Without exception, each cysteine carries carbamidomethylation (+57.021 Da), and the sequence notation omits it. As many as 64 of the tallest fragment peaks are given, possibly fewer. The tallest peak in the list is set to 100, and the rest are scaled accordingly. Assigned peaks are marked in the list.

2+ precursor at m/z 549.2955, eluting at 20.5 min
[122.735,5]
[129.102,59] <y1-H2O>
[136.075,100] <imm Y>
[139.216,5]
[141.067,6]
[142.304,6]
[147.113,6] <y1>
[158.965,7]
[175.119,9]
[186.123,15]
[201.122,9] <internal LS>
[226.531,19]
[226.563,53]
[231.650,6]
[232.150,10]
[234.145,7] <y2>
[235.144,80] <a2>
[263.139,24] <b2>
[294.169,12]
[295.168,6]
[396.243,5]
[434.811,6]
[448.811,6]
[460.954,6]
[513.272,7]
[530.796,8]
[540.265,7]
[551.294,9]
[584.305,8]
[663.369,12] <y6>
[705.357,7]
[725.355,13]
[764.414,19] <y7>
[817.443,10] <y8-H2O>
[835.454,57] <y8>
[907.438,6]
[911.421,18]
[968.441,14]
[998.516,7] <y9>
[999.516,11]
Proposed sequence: VYATTSQLSK
Conf.: 0.99
Mods: none
Calculated mass: 1096.5764 Da
Matched intensity: 57%
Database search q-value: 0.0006
Precursor neutral mass: 1096.576 Da

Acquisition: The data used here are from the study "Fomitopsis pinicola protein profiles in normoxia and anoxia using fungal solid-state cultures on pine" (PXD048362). The biological material was derived from Fomitopsis pinicola. Digestion: trypsin. Note that the instrument was Orbitrap Exploris 480.